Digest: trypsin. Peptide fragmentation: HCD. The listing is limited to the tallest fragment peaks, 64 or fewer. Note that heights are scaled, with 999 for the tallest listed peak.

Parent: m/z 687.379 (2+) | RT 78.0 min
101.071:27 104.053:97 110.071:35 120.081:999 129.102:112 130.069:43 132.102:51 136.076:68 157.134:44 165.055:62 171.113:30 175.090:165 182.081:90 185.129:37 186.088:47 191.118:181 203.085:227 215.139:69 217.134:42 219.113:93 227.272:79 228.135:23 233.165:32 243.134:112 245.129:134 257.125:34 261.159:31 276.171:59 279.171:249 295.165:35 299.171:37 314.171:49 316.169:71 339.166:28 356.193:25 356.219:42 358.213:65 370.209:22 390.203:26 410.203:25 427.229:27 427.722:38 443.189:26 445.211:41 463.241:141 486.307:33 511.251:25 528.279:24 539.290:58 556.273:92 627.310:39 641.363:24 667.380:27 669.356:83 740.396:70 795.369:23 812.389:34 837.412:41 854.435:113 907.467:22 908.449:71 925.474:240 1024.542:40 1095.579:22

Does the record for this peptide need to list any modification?
No, none.

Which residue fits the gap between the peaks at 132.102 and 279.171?
The gap comes to 147.069. The residue that fits is phenylalanine (F), residue mass 147.068.

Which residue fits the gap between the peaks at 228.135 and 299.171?
The match is alanine (A): gap 71.036, residue mass 71.037.

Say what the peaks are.
132.102: y(1), 279.171: y(2), 171.113: b(2), 228.135: b(3), 299.171: b(4), 427.229: b(5), 556.273: b(6), 669.356: b(7), 740.396: b(8), 854.435: b(9), 925.474: b(10), 1024.542: b(11), 1095.579: b(12), 261.159: y(2)-H2O, 410.203: b(5)-NH3, 837.412: b(9)-NH3, 907.467: b(10)-H2O, 908.449: b(10)-NH3, 528.279: a(6), 641.363: a(7), 157.134: IA-CO internal, 185.129: IA internal, 186.088: AN internal, 191.118: AF-CO internal, 215.139: EI-CO internal, 219.113: AF internal, 243.134: EI internal, 257.125: GAQ internal, 314.171: EIA internal, 356.193: ANAV internal, 370.209: IANA internal, 101.071: imm Q, 120.081: imm F

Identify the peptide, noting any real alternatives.
LGGAQEIANAVAFL - very high

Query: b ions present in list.
b2, b3, b4, b5, b6, b7, b8, b9, b10, b11 and b12.